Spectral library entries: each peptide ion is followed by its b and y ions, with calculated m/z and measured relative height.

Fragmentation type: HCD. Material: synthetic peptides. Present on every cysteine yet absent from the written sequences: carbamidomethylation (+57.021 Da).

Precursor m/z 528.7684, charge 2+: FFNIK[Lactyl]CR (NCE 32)
175.119 56 y1+
295.144 100 b2+
409.187 54 b3+
441.713 2 b6++
522.271 7 b4+
535.266 3 y3+
722.387 4 b5+
762.393 6 y5+
882.418 3 b6+
909.461 2 y6+

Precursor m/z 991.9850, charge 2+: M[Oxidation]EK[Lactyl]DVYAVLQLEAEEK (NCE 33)
147.113 55 y1+
276.155 14 y2+
277.085 35 b2+
476.235 50 y4+
477.201 79 b3+
592.228 70 b4+
605.278 48 y5+
691.297 31 b5+
718.362 38 y6+
846.420 27 y7+
925.397 25 b7+
959.504 58 y8+
1024.466 21 b8+
1058.573 58 y9+
1129.610 70 y10+
1292.673 100 y11+
1391.742 23 y12+
1506.769 43 y13+

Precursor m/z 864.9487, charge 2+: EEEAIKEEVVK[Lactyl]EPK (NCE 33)
147.113 37 y1+
244.166 100 y2+
259.092 60 b2+
373.208 9 y3+
388.135 25 b3+
459.172 36 b4+
572.256 11 b5+
573.324 20 y4+
579.324 7 y9++
672.393 14 y5+
743.370 7 b12++
771.461 8 y6+
900.504 17 y7+
958.436 8 b8+
1029.546 33 y8+
1057.505 7 b9+
1156.573 7 b10+
1157.641 41 y9+
1270.725 13 y10+
1485.732 7 b12+

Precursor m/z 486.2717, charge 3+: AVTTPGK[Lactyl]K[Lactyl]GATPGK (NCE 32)
147.113 100 y1+
151.097 1 y3++
171.113 28 b2+
204.134 18 y2+
272.160 8 b3+
301.187 43 y3+
365.708 2 y7++
402.235 7 y4+
464.261 1 b8++
470.261 4 b5+
473.272 5 y5+
494.277 3 y9++
530.293 29 y6+
542.803 60 y10++
578.814 2 b11++
593.327 2 y11++
643.851 3 y12++
727.398 2 b7+
730.409 9 y7+
930.525 2 y8+
987.547 6 y9+
1055.573 1 b10+
1084.600 8 y10+

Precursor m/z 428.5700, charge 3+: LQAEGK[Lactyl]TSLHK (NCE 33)
147.113 37 y1+
242.150 39 b2+
242.648 2 y4++
284.172 78 y2+
293.171 3 y5++
313.187 9 b3+
393.229 8 y6++
397.256 16 y3+
421.740 23 y7++
442.230 5 b4+
484.288 45 y4+
486.261 7 y8++
499.251 3 b5+
521.780 7 y9++
585.336 100 y5+
785.452 15 y6+
842.473 84 y7+
887.447 1 b8+
971.516 18 y8+
1042.553 5 y9+

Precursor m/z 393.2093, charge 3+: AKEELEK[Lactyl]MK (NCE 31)
139.580 1 y2++
147.113 100 y1+
200.139 20 b2+
229.616 1 b4++
239.638 3 y3++
278.153 29 y2+
304.160 5 y4++
329.182 21 b3+
350.679 1 b6++
360.702 1 y5++
425.223 1 y6++
450.737 1 b7++
458.225 31 b4+
478.269 67 y3+
516.258 2 b8++
553.792 10 y8++
571.309 6 b5+
607.312 45 y4+
700.351 4 b6+
720.396 4 y5+
849.439 2 y6+
900.467 1 b7+
978.481 3 y7+

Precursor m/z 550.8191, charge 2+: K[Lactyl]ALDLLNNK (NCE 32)
147.113 38 y1+
261.156 100 y2+
272.160 66 b2+
301.187 1 y5++
375.199 42 y3+
385.245 41 b3+
415.243 3 y7++
488.283 26 y4+
500.271 15 b4+
601.367 23 y5+
613.356 7 b5+
716.394 36 y6+
726.440 1 b6+
829.478 64 y7+
840.483 3 b7+
900.515 33 y8+
954.525 1 b8+

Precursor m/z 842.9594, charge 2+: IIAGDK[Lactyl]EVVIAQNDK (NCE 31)
147.113 8 y1+
227.175 100 b2+
262.140 13 y2+
298.213 19 b3+
355.234 3 b4+
376.183 34 y3+
394.219 1 y7++
400.213 2 b7++
470.261 10 b5+
499.282 1 b9++
504.241 31 y4+
575.278 92 y5+
608.333 2 y10++
665.846 3 y11++
670.377 5 b6+
688.362 78 y6+
712.393 1 b13++
729.875 1 y13++
786.417 4 y14++
787.431 55 y7+
886.499 49 y8+
898.488 8 b8+
997.556 8 b9+
1015.542 32 y9+
1110.641 3 b10+
1215.658 12 y10+
1330.685 6 y11+
1387.706 32 y12+
1458.743 48 y13+
1571.828 1 y14+

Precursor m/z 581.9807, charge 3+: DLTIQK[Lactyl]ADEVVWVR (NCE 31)
175.119 35 y1+
229.118 40 b2+
274.187 25 y2+
280.171 13 y4++
330.166 18 b3+
460.267 73 y3+
559.335 100 y4+
571.309 4 b5+
642.838 11 b11++
658.404 38 y5+
771.425 14 b6+
787.446 21 y6+
902.473 27 y7+
973.510 8 y8+
1086.531 3 b9+
1173.626 4 y9+
1185.600 1 b10+
1284.668 2 b11+

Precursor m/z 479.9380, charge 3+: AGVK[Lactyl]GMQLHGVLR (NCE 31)
129.066 16 b2+
175.119 32 y1+
228.134 14 b3+
288.203 13 y2+
291.180 17 y5++
347.722 4 y6++
387.271 8 y3+
411.751 10 y7++
428.250 6 b4+
444.293 52 y4+
477.271 11 y8++
497.761 4 b9++
505.782 100 y9++
526.271 1 b10++
581.352 55 y5+
605.840 88 y10++
616.312 2 b6+
655.374 11 y11++
683.885 10 y12++
694.436 22 y6+
822.494 13 y7+
857.455 1 b8+
953.535 5 y8+
994.514 1 b9+
1010.556 16 y9+
1210.672 1 y10+

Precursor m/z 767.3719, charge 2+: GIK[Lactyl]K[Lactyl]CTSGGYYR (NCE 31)
171.113 12 b2+
175.119 100 y1+
338.182 5 y2+
371.229 31 b3+
501.246 8 y3+
558.267 7 y4+
571.345 1 b4+
615.289 18 y5+
680.316 1 b11++
702.321 12 y6+
731.376 5 b5+
738.861 8 y11++
803.368 50 y7+
1359.625 1 b11+

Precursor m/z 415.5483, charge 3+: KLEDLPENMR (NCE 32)
175.119 98 y1+
186.118 10 b3++
242.186 3 b2+
300.174 47 b5++
306.159 22 y2+
323.652 92 y5++
348.700 7 b6++
371.229 19 b3+
420.202 62 y3+
486.256 100 b4+
549.245 91 y4+
599.340 56 b5+
646.298 88 y5+
825.435 4 b7+